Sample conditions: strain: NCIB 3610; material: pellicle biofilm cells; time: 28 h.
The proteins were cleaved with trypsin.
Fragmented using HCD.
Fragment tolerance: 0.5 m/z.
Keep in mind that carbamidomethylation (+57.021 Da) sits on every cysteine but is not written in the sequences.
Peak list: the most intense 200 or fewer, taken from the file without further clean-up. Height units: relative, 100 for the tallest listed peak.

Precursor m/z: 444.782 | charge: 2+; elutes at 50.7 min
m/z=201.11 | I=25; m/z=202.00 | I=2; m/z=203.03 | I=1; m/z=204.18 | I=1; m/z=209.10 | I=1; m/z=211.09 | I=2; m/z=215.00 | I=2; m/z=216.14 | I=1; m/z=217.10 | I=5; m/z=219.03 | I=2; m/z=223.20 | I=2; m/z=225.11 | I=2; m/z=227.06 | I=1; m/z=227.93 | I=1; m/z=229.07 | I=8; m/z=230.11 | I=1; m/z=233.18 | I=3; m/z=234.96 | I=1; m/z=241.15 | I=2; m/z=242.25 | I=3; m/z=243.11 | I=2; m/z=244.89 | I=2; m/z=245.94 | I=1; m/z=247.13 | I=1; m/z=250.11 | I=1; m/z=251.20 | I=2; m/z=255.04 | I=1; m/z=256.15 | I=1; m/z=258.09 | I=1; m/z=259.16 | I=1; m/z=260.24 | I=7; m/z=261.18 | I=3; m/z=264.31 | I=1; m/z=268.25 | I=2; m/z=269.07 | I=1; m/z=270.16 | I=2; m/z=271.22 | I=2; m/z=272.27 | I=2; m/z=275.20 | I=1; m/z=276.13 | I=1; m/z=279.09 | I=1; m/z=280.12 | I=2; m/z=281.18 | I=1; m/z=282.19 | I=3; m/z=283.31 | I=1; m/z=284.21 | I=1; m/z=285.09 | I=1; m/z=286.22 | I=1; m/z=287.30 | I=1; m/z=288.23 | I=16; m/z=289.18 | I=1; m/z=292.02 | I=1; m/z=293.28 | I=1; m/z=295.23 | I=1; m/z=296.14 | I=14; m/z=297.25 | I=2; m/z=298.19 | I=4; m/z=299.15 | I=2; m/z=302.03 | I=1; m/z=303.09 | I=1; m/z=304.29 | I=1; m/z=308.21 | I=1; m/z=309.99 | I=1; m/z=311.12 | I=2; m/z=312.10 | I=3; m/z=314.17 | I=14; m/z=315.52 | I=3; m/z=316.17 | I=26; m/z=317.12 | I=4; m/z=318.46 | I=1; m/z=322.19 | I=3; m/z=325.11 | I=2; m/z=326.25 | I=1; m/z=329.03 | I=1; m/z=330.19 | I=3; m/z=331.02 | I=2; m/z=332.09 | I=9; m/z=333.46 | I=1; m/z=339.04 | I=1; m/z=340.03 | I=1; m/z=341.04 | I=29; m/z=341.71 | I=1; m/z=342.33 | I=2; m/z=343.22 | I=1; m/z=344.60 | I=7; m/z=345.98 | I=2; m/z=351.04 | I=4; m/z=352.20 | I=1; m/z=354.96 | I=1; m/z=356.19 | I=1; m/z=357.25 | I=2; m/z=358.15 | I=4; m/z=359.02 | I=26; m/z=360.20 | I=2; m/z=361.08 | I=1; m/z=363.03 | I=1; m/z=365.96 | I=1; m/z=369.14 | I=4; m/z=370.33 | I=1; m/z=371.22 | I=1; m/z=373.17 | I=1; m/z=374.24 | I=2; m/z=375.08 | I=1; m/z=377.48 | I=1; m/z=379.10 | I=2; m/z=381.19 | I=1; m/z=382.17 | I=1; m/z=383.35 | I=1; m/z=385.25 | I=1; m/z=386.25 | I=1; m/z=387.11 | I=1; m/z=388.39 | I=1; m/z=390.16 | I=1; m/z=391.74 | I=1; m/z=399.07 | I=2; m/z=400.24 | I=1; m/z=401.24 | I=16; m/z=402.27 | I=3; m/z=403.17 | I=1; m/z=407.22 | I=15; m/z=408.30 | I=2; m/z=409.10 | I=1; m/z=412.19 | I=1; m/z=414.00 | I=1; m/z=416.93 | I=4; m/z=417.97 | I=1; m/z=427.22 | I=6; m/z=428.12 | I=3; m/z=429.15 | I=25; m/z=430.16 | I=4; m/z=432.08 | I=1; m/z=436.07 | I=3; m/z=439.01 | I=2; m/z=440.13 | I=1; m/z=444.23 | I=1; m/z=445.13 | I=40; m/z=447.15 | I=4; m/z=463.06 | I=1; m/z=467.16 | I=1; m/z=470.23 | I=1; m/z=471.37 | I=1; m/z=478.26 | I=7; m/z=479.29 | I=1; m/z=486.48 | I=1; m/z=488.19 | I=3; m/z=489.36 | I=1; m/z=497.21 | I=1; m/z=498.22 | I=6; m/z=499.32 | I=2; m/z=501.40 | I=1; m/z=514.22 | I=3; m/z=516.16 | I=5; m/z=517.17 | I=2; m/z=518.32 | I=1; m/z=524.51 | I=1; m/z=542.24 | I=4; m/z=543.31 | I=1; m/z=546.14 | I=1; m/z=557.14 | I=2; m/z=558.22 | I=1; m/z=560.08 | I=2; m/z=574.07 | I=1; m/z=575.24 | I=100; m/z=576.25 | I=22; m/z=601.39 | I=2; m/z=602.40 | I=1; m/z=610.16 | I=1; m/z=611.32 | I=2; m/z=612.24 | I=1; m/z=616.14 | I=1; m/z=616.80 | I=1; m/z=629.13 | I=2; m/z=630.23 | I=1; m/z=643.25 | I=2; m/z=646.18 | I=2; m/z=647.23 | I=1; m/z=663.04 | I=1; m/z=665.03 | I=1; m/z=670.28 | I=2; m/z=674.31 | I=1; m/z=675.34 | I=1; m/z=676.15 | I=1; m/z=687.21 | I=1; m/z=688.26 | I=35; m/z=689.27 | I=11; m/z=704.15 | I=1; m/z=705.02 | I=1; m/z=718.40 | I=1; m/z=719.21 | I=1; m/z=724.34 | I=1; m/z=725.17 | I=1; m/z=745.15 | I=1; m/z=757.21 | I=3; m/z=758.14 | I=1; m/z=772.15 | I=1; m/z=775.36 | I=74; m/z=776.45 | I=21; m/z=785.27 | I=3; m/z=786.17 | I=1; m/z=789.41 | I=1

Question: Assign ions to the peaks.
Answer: y2 +LK at 260.24, y3 +F at 407.22, y4 +A at 478.26, y5 +P at 575.24, y5^2+ at 288.23, y6 +L at 688.26, y7 +S at 775.36, b2 +IS at 201.11, b3 +L at 314.17, b3-H2O at 296.14, b6-H2O at 611.32, y3 isotope at 408.30, y4 isotope at 479.29, y5 isotope at 576.25, b6-H2O isotope at 612.24, y6 isotope at 689.27, y7 isotope at 776.45

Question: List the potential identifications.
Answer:
1. ISLPAFLK 0.99

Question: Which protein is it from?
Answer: Polyketide synthase PksM (pksM, P40872), residues 1190 to 1197.

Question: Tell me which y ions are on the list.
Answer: y2, y3, y4, y5, y6 and y7.

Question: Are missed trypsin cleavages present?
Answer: Missed sites: 0.

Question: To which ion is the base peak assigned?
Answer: The peak at m/z 575.24 is the ion y5, which here means the last 5 residues (PAFLK), charge 1+.